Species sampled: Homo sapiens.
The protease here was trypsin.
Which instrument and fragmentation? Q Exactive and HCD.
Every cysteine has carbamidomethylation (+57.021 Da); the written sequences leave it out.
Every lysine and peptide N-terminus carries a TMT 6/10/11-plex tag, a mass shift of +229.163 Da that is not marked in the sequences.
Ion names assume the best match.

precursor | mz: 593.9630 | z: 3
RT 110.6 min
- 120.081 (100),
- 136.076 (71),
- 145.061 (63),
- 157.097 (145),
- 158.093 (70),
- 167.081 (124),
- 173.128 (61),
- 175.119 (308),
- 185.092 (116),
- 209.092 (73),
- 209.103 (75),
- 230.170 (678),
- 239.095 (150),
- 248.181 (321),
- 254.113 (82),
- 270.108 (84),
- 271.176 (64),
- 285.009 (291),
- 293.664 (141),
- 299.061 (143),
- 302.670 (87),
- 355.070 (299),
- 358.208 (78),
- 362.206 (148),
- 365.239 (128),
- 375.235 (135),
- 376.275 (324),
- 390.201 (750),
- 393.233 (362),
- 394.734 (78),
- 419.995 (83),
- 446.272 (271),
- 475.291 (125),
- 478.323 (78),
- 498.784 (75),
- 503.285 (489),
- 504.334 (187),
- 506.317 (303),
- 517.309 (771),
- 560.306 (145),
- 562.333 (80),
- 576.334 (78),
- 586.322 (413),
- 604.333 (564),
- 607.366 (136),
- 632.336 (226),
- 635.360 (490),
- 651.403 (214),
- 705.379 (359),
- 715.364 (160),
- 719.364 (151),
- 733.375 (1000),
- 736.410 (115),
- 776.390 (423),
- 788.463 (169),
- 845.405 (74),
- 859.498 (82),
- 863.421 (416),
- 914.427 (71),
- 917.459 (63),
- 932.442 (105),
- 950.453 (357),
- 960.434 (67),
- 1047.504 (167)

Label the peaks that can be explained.
m/z 145.061: internal-SG
m/z 157.097: internal-PS-CO
m/z 158.093: y(1)-NH3
m/z 167.081: internal-PS-H2O
m/z 175.119: y(1)
m/z 185.092: internal-PS
m/z 230.170: whole tag
m/z 271.176: y(2)-NH3
m/z 358.208: y(3)-NH3
m/z 362.206: a(1)
m/z 375.235: y(3)
m/z 390.201: b(1)
m/z 446.272: y(4)
m/z 475.291: a(2)
m/z 503.285: b(2)
m/z 517.309: y(5)
m/z 576.334: a(3)
m/z 586.322: b(3)-H2O
m/z 604.333: b(3)
m/z 632.336: y(6)
m/z 705.379: a(4)
m/z 715.364: b(4)-H2O
m/z 719.364: y(7)
m/z 733.375: b(4)
m/z 776.390: y(8)
m/z 845.405: y(9)-H2O
m/z 863.421: y(9)
m/z 917.459: b(6)
m/z 932.442: y(10)-H2O
m/z 950.453: y(10)
m/z 1047.504: y(11)

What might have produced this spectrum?
CLTEPSSGSDAASIR - 0.99

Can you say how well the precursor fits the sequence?
The m/z calculates to 593.9630, so the error is 0.0 ppm.

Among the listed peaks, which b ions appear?
b1, b2, b3, b4 and b6.

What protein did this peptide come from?
Very long-chain specific acyl-CoA dehydrogenase, mitochondrial (ACADVL, P49748), residues 215 to 229.